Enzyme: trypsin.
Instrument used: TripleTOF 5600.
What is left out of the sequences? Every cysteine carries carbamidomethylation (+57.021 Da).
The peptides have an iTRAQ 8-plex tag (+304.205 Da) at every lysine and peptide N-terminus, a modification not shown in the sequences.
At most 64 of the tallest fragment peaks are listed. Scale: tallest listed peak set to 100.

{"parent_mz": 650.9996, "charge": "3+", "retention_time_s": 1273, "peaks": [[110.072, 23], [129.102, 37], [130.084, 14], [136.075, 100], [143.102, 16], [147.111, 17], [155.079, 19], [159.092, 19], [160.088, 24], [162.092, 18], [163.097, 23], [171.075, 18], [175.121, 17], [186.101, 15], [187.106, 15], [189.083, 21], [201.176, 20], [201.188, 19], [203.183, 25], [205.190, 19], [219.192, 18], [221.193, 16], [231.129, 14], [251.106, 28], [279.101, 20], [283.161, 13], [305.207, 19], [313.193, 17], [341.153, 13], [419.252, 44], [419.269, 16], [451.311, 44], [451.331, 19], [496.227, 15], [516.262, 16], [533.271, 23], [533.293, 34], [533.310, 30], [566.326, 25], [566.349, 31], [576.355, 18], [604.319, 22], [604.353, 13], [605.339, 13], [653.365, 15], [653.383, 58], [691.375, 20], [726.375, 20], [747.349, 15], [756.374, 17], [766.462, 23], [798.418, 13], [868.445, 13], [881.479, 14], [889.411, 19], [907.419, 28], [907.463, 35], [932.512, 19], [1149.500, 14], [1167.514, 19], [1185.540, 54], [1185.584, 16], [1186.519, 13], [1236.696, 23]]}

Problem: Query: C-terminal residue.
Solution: K (lysine).

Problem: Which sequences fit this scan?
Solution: NNASTDYDLSDK (0.99)

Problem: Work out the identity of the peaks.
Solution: {"136.08": "immonium Y", "653.38": "y3", "1185.54": "b8", "451.31": "y1", "419.25": "b1", "533.29": "b2", "566.35": "y2", "766.46": "y4", "691.38": "b4", "1167.51": "b8-H2O", "516.26": "b2-NH3", "881.48": "y5"}